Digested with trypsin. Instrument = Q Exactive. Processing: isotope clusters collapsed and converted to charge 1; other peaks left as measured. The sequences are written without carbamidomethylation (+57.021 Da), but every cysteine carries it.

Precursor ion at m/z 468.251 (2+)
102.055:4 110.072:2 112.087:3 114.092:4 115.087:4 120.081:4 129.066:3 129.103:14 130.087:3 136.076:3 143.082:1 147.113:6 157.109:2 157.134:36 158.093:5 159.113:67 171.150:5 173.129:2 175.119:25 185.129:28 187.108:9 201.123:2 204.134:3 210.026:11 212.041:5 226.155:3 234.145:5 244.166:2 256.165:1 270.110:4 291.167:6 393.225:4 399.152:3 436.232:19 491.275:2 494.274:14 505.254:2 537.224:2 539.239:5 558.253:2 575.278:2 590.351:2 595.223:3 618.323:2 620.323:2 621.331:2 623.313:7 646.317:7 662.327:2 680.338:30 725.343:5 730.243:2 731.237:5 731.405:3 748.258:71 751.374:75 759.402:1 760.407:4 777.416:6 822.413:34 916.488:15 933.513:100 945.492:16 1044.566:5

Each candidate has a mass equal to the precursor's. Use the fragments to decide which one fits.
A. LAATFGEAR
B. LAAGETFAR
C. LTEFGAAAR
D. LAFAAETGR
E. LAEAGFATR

Result: B, LAAGETFAR. In terms of matched b and y ions, the counts are 6 for A, 9 for B, 2 for C, 4 for D and 5 for E.

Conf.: 0.99
Ion assignments: y1 at 175.119, y3 at 393.225, y4 at 494.274, y5 at 623.313, y6 at 680.338, y7 at 751.374, y8 at 822.413, b2 at 185.129, b3 at 256.165, y1-H2O at 157.109, y1-NH3 at 158.093, y6-H2O at 662.327, a2 at 157.134, E immonium at 102.055, R-NH3 immonium at 112.087, F immonium at 120.081